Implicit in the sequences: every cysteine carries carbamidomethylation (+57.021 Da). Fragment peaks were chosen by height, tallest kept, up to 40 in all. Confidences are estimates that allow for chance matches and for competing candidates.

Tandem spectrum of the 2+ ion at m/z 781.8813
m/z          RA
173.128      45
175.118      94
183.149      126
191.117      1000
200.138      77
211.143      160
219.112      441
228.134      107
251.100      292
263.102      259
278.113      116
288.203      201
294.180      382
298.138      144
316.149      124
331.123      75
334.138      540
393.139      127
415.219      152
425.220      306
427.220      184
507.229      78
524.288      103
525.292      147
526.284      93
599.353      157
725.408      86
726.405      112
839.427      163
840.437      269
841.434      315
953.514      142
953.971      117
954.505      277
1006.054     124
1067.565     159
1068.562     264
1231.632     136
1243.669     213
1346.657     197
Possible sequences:
#1 AFDYNIDSLVMFK: very strong
Modifications: none
Molecular formula: C73H107N15O21S
Precursor mass error: -0.4 ppm
Explained intensity: 43%
Backbone bonds with an ion: 6 of 12
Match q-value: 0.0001
Protein match: Probable sugar-binding periplasmic protein (PA3190, Q9HZ48)
Location: 295-307
Species: Pseudomonas aeruginosa
Fragment assignments:
- y2 +FK, 294.180
- y3 +M, 425.220
- y4 +V, 524.288
- y7 +DSL, 839.427
- b2 +AF, 219.112
- b3 +D, 334.138
- a2, 191.117
- internal IDS-H2O, 298.138
- internal IDS, 316.149
- internal DYN, 393.139
- internal DSLV, 415.219

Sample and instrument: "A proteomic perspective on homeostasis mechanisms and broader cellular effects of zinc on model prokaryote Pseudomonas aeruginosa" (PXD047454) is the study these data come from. Organism(s): Pseudomonas aeruginosa PAO1. Experimental condition: material: cells; medium: M9 minimal medium; time: 16 h (mid-log phase). The protease here was trypsin. Instrument | Q Exactive.